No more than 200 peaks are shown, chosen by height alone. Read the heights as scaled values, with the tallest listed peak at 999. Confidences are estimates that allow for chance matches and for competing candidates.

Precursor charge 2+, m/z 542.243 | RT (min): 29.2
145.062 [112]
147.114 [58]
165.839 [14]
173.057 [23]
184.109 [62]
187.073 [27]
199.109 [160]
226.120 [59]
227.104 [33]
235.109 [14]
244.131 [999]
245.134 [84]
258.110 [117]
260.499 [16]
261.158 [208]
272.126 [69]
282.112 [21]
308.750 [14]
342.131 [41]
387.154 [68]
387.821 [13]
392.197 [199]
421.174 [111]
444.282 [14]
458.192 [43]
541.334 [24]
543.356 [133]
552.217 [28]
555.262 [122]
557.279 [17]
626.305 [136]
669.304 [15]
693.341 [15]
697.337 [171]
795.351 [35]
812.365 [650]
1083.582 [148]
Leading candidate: [Carbamidomethyl]-DVDAAYMNK
Confidence: 75%
Peak identities: 244.13 is a2, 812.37 is y7, 261.16 is y2, 392.20 is y3, 697.34 is y6, 626.31 is y5, 555.26 is y4, 258.11 is int. DAA, 145.06 is a1, 421.17 is int. DAAY, 245.13 is a2 isotope, 272.13 is b2, 387.15 is b3, 147.11 is y1, 458.19 is b4, 187.07 is int. DA, 173.06 is b1, 235.11 is int. AY

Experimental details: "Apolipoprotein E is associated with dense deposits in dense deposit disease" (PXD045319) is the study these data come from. Sample from Homo sapiens. Recorded for this sample: material: laser-microdissected glomeruli (FFPE kidney biopsy); clinical group: C3 glomerulonephritis. Protein cleavage by trypsin.